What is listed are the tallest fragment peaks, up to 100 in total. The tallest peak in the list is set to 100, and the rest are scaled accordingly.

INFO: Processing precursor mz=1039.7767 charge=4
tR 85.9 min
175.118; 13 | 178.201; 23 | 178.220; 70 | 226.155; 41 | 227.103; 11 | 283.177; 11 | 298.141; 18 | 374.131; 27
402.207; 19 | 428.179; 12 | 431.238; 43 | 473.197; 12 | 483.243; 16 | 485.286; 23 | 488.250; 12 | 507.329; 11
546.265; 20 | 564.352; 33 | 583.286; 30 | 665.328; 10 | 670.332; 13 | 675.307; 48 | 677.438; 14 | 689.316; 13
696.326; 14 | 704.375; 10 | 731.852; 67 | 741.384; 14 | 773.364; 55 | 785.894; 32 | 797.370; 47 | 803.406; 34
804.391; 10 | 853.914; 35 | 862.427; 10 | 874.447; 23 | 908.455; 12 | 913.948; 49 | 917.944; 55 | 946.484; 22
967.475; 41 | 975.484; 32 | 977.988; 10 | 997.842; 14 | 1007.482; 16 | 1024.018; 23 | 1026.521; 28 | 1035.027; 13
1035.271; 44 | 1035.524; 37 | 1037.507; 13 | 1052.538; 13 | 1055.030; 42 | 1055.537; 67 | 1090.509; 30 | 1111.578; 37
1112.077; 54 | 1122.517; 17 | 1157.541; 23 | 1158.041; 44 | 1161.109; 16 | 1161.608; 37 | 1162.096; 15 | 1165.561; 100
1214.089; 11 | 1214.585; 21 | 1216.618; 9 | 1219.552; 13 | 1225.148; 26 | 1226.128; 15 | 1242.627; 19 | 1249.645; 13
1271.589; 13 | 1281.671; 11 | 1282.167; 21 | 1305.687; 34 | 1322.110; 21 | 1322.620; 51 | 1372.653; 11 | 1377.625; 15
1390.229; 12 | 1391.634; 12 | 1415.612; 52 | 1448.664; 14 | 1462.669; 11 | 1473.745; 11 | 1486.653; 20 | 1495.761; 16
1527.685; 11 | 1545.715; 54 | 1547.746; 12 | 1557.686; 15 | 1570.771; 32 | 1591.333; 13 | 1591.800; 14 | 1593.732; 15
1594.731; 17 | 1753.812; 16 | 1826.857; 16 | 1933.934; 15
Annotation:
ion	m/z
y1	175.118
y4	431.238
y5	546.265
y6	675.307
y7	803.406
y7^2	402.207
y8	874.447
y9	975.484
y9^2	488.250
y10	1090.509
y11	1219.552
y13	1377.625
y13^2	689.316
y14	1448.664
y15	1545.715
y15^2	773.364
y18	1826.857
y18^2	913.948
y19^2	977.988
y20^2	1026.521
y21^2	1055.030
y22^2	1111.578
y22^3	741.384
y23^2	1161.109
y24^2	1225.148
y25^2	1281.671
y29^2	1495.761
b8	908.455
b9^2	483.243
b11	1165.561
b11^2	583.286
b13	1391.634
b13^2	696.326
b14	1462.669
b14^2	731.852
b15	1593.732
b15^2	797.370
b16^2	853.914
b17^2	917.944
b18	1933.934
b18^2	967.475
b19^2	1024.018
b20^2	1052.538
b25^2	1305.687
y15-18	1527.685
y24-17^2	1216.618
p-18^4	1035.027
p-17^4	1035.271
internal-PK	226.155
internal-EP	227.103
internal-GPK	283.177
internal-AEP	298.141
internal-PKPAL	507.329
p-17^4 iso1	1035.524
y21^2 iso1	1055.537
y22^2 iso1	1112.077
y23^2 iso1	1161.608
y25^2 iso1	1282.167
b15 iso1	1594.731
Proposed sequence: ARVHVSEEGAEPEAMLQVLGPKPALPAGTEDTAKEDAANR as its M+1 isotope, strong
Monoisotopic mass: 4154.0702 Da
Matched intensity: 66%
Observed mass: 4155.078 Da (M+1 peak)

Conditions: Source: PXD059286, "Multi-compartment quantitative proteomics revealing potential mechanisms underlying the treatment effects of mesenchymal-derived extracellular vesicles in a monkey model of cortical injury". The sample derives from Macaca mulatta. Experimental condition: material: depleted plasma; health: cortical injury of primary motor cortex; time: 14 days after injury (before second infusion). Digestion: trypsin. Mass spectrometer Orbitrap Fusion Lumos, fragmentation HCD.